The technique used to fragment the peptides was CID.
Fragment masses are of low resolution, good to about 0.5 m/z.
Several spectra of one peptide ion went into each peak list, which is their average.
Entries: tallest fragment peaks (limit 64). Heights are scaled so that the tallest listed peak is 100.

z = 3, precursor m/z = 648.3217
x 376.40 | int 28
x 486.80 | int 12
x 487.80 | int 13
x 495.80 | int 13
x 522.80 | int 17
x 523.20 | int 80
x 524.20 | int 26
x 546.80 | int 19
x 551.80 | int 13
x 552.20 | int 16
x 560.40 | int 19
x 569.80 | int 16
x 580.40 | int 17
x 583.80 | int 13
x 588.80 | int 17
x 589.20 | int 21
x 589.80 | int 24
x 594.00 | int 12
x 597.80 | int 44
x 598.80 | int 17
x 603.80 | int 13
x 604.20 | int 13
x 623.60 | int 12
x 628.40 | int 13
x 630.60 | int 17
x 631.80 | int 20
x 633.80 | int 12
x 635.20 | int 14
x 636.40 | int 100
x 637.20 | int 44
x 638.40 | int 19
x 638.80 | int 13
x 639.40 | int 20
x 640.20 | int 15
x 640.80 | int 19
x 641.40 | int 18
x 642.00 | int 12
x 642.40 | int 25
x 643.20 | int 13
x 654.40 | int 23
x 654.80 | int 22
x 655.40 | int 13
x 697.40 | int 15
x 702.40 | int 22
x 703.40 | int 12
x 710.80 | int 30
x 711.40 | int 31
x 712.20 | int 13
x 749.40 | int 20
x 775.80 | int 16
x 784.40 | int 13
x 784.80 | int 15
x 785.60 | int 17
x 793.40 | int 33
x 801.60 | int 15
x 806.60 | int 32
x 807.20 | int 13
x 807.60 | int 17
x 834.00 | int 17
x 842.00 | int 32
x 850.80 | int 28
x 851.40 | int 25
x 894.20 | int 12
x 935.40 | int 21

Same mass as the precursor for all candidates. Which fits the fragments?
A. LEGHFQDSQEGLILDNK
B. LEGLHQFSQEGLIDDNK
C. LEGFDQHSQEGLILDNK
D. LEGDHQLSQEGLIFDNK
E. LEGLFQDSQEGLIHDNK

LEGDHQLSQEGLIFDNK, candidate D. The b and y ions that match come to 6 for A, 7 for B, 4 for C, 14 for D and 6 for E.

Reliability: 99%
Annotation:
y4	523.20
y4 M+1	524.20
b5	552.20
b11^2	597.80
y5	636.40
b12^2	654.40
y6	749.40
b14^2	784.40
b7	793.40
y7	806.60
b15^2	842.00
y8	935.40